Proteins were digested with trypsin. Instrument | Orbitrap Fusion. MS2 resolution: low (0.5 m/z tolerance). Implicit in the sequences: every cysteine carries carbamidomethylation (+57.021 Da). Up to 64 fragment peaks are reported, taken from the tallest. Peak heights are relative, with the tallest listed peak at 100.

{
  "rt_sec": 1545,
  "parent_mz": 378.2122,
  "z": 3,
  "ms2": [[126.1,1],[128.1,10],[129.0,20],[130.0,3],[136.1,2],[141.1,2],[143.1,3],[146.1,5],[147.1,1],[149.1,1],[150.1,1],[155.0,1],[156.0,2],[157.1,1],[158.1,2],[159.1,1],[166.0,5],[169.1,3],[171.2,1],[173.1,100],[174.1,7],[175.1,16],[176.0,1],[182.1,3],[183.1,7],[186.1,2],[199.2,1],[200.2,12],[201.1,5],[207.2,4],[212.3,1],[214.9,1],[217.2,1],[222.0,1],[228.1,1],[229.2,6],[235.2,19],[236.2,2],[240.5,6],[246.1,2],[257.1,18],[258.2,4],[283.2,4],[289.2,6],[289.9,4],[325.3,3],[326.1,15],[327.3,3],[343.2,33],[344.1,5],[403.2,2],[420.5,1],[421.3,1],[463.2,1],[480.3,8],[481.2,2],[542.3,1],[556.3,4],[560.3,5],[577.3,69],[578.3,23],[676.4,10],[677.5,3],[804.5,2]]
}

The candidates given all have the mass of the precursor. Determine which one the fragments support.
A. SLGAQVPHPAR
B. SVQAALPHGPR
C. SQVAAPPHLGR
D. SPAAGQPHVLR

Answer: A
Matching b and y ions: 12 for A, 3 for B, 4 for C and 2 for D.

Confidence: near certain, 99%
Annotation: 173.1 [a2]; 577.3 [y5]; 343.2 [y3]; 578.3 [y5 isotope]; 175.1 [y1]; 326.1 [y3-NH3]; 676.4 [y6]; 480.3 [y4]; 183.1 [b2-H2O]; 289.2 [y5++]; 560.3 [y5-NH3]; 556.3 [b6]; 325.3 [y3-H2O]; 677.5 [y6 isotope]; 481.2 [y4 isotope]; 804.5 [y7]